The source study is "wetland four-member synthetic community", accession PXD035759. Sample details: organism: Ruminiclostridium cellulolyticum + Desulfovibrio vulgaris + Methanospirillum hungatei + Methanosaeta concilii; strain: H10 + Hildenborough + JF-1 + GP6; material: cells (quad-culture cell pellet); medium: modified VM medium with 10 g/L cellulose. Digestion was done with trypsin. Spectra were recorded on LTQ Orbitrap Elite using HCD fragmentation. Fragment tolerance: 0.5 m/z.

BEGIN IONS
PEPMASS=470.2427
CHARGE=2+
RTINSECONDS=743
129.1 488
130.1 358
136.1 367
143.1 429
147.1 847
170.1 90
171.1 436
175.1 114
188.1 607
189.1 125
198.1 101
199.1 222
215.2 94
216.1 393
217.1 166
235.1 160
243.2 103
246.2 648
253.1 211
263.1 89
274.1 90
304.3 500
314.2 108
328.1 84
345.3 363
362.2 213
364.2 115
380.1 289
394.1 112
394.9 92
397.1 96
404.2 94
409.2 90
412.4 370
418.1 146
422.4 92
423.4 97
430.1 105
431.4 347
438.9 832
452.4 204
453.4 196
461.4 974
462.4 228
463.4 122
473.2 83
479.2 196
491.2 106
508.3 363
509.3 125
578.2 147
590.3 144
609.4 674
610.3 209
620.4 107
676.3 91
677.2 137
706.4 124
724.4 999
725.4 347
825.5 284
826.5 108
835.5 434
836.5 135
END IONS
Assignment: NTDTYVVK (prob. 0.99)
PTMs: none
Molecular formula: C41H66N10O15
From protein: SLH domain-containing protein (Ccel_3398, B8I1Q1)
Location: 463-470
Taxon: Ruminiclostridium cellulolyticum
Neutral mass: 938.471 Da
Specificity: one end was not made by the enzyme
Order taken from the database: none
Fragment matches: 129.1 is y1-H2O | 136.1 is imm Y | 147.1 is y1 | 188.1 is a2 | 198.1 is b2-H2O | 199.1 is b2-NH3 | 216.1 is b2 | 246.2 is y2 | 345.3 is y3 | 404.2 is a4 or y7-H2O²⁺ | 461.4 is precursor-H2O²⁺ | 508.3 is y4 | 509.3 is y4+i | 578.2 is b5-NH3 | 609.4 is y5 | 610.3 is y5+i | 676.3 is b6-H2O | 706.4 is y6-H2O | 724.4 is y6 | 725.4 is y6+i | 825.5 is y7 | 826.5 is y7+i